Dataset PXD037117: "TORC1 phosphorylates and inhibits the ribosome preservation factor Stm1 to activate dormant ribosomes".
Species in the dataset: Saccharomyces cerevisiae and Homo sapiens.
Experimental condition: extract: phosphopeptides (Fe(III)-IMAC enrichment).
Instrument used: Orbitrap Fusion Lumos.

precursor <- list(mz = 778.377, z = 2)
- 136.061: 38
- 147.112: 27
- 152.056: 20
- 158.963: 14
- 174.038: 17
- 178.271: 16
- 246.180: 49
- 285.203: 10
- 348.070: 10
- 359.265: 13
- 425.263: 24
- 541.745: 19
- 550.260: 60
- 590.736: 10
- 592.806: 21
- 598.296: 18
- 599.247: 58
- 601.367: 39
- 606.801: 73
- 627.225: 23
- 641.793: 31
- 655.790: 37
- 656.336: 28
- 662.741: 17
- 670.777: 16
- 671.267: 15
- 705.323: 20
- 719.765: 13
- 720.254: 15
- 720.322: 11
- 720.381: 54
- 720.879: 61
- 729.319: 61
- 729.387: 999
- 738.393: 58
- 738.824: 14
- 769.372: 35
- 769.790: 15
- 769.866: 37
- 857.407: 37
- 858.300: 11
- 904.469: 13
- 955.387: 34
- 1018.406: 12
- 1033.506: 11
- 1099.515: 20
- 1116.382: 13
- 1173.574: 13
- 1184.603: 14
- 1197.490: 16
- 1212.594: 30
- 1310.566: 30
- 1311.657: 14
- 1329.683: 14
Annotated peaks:
y1 +K: 147.112
y2 +V: 246.180
y3 +I: 359.265
y5 +QN: 601.367
y8 +TSD: 904.469
y9 +E: 1033.506
b2 +RK: 285.203
b8: 955.387
b10 +QN: 1197.490
b10(2+): 599.247
b11 +I: 1310.566
b11(2+): 655.790
b12(2+) +V: 705.323
y11-H3PO4: 1173.574
b4-H3PO4: 425.263
b8-H3PO4: 857.407
b10-H3PO4: 1099.515
b10-H3PO4(2+): 550.260
b10-NH3(2+): 590.736
b11-H3PO4: 1212.594
b11-H3PO4(2+): 606.801
b12-H3PO4: 1311.657
b12-H3PO4(2+): 656.336
precursor-H3PO4(2+): 729.387
precursor-H2O(2+): 769.372
precursor-NH3(2+): 769.866
Suggested sequence: RKAS(+79.97)ETSDQNIVK
Estimated confidence: 98%
Modified residues: phosphorylation on S4; Formula: C60H107N20O26P; Backbone bonds with an ion: 7 of 12; Measured neutral mass: 1554.739 Da; Residues the ladder does not order: R1-K2, A3-S4, T6-D8, Q9-N10